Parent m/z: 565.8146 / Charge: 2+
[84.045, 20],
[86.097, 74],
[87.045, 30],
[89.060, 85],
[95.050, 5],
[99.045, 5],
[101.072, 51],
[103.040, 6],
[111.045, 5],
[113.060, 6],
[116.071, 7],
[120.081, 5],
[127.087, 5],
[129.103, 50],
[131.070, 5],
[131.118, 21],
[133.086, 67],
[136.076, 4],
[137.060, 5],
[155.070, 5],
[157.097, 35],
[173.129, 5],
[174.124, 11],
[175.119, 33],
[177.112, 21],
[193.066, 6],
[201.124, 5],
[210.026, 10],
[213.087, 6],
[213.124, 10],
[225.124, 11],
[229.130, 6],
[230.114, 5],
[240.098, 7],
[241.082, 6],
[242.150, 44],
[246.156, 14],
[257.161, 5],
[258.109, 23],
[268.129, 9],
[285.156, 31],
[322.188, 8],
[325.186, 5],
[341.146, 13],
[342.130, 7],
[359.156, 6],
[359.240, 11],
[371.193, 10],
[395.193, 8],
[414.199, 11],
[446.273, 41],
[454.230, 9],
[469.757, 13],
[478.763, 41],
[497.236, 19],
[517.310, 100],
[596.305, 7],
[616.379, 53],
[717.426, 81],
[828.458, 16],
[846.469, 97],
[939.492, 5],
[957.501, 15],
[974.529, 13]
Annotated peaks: 517.31: y5, 846.47: y8, 717.43: y7, 86.10: imm L/I, 616.38: y6, 101.07: imm Q, 129.10: a1, 446.27: y4, 478.76: y9-18^2+, 157.10: b1, 175.12: y1, 285.16: b2, 258.11: QE internal, 84.05: imm E-18, 497.24: b4-18, 828.46: y8-18, 957.50: y9-17, 246.16: y2, 341.15: QET-18 internal, 974.53: y9, 414.20: b3, 359.24: y3, 268.13: b2-17, 596.31: b5-18, 240.10: QE-18 internal, 229.13: y2-17, 359.16: QET internal, 230.11: QE-28 internal, 173.13: TV-28 internal, 257.16: a2, 201.12: TV internal
Proposed peptides:
1) (carb)-LQETVASLAR [high, 90%]
Modifications: carbamylation on the N-terminus
Molecular formula: C47H83N15O17
Precursor mass error: +4.9 ppm
Bond coverage: 9 of 9
Protein: Serine protease (NITINOP_1488, A0A0S4KRT8)
Location: 77-86
Protein's organism: Candidatus Nitrospira
Measured neutral mass: 1129.615 Da

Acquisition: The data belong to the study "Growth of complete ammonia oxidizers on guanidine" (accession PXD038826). Taxon: Candidatus Nitrospira inopinata. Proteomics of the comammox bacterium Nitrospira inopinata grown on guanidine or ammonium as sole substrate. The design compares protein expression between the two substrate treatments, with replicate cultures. Proteolysis: trypsin. Precursors were fragmented using HCD; instrument: Q Exactive HF.